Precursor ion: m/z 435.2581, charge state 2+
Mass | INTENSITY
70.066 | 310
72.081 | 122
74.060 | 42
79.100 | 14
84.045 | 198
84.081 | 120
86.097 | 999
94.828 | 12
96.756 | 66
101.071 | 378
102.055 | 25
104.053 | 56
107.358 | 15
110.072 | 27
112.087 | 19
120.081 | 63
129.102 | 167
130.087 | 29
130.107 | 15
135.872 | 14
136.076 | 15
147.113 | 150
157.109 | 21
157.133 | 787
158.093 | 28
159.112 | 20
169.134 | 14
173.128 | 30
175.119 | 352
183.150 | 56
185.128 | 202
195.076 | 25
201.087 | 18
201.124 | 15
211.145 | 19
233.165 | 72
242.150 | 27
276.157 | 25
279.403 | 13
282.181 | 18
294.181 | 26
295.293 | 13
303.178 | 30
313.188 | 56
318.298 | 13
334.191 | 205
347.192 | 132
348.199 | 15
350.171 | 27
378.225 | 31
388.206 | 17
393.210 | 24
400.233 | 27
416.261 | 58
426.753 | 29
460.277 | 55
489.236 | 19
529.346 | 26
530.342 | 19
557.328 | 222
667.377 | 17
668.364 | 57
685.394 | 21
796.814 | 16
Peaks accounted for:
70.07	immonium P
84.05	immonium E-H2O
84.08	immonium K-NH3
86.10	immonium L/I
101.07	immonium Q
102.06	immonium E
129.10	y1-H2O
130.09	y1-NH3
130.11	y1-H2O isotope
147.11	y1
157.13	a2
183.15	internal PI-CO
185.13	b2
201.09	internal AE
211.15	internal PI
242.15	internal IQ
276.16	y2
282.18	internal PIA
313.19	b3
334.19	y6-H2O^2
347.19	y3
393.21	b4-NH3
426.75	precursor-NH3^2
460.28	y4
557.33	y5
667.38	y6-H2O
668.36	y6-NH3
685.39	y6
Leading candidate: AIQPIAEK
Certainty: secure
Molecular formula: C39H68N10O12 | Theoretical neutral mass: 868.5018 Da | Precursor neutral mass: 868.502 Da | Residues whose order the peaks leave open: A1-I2

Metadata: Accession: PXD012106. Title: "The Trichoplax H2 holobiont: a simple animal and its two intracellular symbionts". The sample analysed here came from Trichoplax sp. H2. Sample conditions: material: whole animals. The digesting enzyme was trypsin. Acquisition: HCD on Q Exactive.